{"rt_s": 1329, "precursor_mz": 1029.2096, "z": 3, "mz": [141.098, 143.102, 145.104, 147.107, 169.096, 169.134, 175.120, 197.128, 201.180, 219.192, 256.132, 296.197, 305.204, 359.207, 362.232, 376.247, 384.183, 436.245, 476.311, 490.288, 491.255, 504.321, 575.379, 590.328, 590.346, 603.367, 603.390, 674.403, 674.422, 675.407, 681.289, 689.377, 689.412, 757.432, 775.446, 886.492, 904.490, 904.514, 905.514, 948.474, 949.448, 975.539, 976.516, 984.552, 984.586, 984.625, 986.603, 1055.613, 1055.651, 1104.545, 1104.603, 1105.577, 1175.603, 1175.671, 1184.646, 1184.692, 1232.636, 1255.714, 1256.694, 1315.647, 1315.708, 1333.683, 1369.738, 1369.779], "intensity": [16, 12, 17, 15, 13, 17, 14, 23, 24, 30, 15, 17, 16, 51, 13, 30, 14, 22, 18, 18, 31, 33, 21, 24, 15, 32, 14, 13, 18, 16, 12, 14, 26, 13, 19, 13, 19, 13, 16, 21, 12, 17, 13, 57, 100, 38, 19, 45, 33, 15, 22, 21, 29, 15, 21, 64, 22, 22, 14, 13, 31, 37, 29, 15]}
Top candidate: (itraq8)-AQVATEAEAGTPASQNAEAPVVVVTGASR
Estimated probability: 0.99
Other possibilities: none found
PTMs: an iTRAQ 8-plex tag on the N-terminus | Monoisotopic mass: 3084.5994 Da | Mass error: +2.4 ppm | Explained intensity: 39% | Backbone bonds with an ion: 17 of 28 | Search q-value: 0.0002 | Protein: 3-oxoacyl-[acyl-carrier-protein] reductase (Ahy_A03g010188, A0A445DLI2) | Location: 62-90 | Observed mass: 3084.607 Da | Order not fixed by the main ion series: Q2-V3, T5-E6, P12-Q15, P20-V23, T25-S28
Identified fragments: y1 = 175.120 | PVV internal = 296.197 | b1 = 376.247 | a2 = 476.311 | y5 = 491.255 | a3 = 575.379 | y6 = 590.328 | b3 = 603.367 | b4 = 674.422 | b6-H2O = 886.492 | b6 = 904.514 | b7 = 975.539 | y10 = 984.586 | y11 = 1055.613 | b8 = 1104.603 | b9 = 1175.603 | y12 = 1184.646 | b10 = 1232.636 | y13 = 1255.714 | b11 = 1333.683 | y14 = 1369.738

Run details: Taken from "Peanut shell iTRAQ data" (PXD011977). The biological source of the sample is Arachis hypogaea. Conditions of this sample: run type: fraction series; material: shell; extract: high-pH reversed-phase peptide fraction; itraq channels: mixed treatment conditions. The sample was digested using trypsin. Run on TripleTOF 5600.